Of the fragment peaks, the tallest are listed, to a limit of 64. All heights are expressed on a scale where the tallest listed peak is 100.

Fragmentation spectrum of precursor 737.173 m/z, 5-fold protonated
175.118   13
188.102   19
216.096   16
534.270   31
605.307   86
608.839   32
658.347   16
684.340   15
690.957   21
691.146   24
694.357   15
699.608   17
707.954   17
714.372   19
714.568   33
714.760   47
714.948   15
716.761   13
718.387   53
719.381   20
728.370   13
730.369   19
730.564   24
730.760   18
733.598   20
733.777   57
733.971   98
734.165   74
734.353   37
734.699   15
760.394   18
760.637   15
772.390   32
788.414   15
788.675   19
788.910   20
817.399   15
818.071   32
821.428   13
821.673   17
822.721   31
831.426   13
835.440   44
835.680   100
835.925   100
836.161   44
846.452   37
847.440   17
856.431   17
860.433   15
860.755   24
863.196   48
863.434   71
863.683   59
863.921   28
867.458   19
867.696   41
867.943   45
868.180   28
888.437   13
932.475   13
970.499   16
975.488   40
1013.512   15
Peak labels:
y1 +R	175.118
y4 +MVE	534.270
y5 +A	605.307
y6 +L	718.387
y7 +Q	846.452
y8 +E	975.488
y10(2+) +LK	608.839
y19(3+)	734.699
y20(3+) +L	772.390
y21(3+) +H	818.071
y25(3+)	970.499
b2 +NT	216.096
b8	888.437
b12(2+)	684.340
b22(3+)	822.721
b23(3+) +L	860.433
a2	188.102
p-NH3(5+)	733.777
p-NH3(5+) M+1	733.971
p-NH3(5+) M+2	734.165
Putative peptide: NTQGMLKDTQLHLDDALRGQDDLKEQLAMVER (90%)
Calculated mass: 3680.8250 Da; Matched intensity: 37%; Backbone bonds with an ion: 14 of 31; From protein: Myosin-4 (Myh4, Q5SX39); Protein's organism: Mus musculus; Neutral mass: 3680.829 Da; Residues the ladder does not order: N1-T2, Q3-K7, T9-L11, D14-D22, M29-E31

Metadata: Source organism: Mus musculus. Recorded for this sample: material: tibialis anterior muscle (pooled); extract: diGly (K-ε-GG) ubiquitin remnant peptide enrichment. Digested with trypsin. How were the spectra acquired? On Orbitrap Fusion Lumos, using HCD.